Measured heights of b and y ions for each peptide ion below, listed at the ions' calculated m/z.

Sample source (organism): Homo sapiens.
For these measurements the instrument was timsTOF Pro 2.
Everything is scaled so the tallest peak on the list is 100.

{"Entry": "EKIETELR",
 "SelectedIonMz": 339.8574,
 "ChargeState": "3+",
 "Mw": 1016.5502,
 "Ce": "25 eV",
 "mzs": [258.145,288.203,371.229,417.246,500.271,518.293,601.319,647.336,760.420],
 "intensities": [36,42,46,100,46,45,53,67,42],
 "label": ["b2","y2","b3","y3","b4","y4","b5","y5","y6"]}

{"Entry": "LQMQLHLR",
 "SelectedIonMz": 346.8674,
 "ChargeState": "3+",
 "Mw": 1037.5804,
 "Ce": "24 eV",
 "mzs": [288.203,425.262,538.346,666.405,797.445],
 "intensities": [100,100,70,53,17],
 "label": ["y2","y3","y4","y5","y6"]}

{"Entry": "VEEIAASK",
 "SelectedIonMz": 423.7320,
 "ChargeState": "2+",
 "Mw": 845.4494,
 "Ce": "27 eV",
 "mzs": [234.145,305.182,618.346,700.351,747.388],
 "intensities": [9,71,100,19,53],
 "label": ["y2","y3","y6","b7","y7"]}

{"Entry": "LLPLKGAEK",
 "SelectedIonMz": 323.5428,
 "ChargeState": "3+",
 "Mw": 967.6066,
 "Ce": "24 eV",
 "mzs": [347.193,371.727,404.214,532.309,645.393,742.446],
 "intensities": [100,87,65,66,76,32],
 "label": ["y3","y7++","y4","y5","y6","y7"]}

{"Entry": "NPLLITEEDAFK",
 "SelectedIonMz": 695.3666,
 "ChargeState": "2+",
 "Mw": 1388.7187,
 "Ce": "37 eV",
 "mzs": [294.181,325.187,365.218,438.271,480.245,551.355,609.288,652.403,738.330,839.378,910.488,952.462,1025.515,1065.546,1096.552,1178.630],
 "intensities": [60,23,25,51,25,18,22,11,19,100,12,51,6,46,3,21],
 "label": ["y2","b3","y3","b4","y4","b5","y5","b6","y6","y7","b8","y8","b9","y9","b10","y10"]}